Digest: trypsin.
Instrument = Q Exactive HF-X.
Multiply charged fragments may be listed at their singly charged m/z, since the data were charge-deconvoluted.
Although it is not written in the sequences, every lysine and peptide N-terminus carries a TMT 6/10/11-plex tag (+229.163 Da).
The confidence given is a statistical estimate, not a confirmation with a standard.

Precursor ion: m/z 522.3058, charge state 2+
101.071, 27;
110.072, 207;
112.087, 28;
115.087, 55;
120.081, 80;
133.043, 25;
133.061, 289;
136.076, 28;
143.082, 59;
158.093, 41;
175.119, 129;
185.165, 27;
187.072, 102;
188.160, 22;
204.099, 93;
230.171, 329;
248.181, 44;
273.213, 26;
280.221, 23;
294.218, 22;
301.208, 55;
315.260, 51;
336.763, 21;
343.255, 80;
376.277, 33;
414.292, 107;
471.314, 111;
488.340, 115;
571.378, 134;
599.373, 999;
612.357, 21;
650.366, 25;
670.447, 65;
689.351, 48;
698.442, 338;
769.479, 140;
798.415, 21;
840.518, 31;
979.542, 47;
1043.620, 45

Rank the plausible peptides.
IAGQVAAAN
Confidence: firm
Next best: nothing close

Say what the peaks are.
133.06 = y1, 204.10 = y2, 343.26 = b1, 414.29 = b2, 471.31 = b3, 599.37 = b4, 698.44 = b5, 769.48 = b6, 840.52 = b7, 187.07 = y2-NH3, 315.26 = a1, 571.38 = a4, 670.45 = a5, 115.09 = internal AA-CO, 143.08 = internal AA, 101.07 = Q immonium, 230.17 = cleaved tag

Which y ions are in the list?
y1 and y2.

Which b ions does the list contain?
b1, b2, b3, b4, b5, b6 and b7.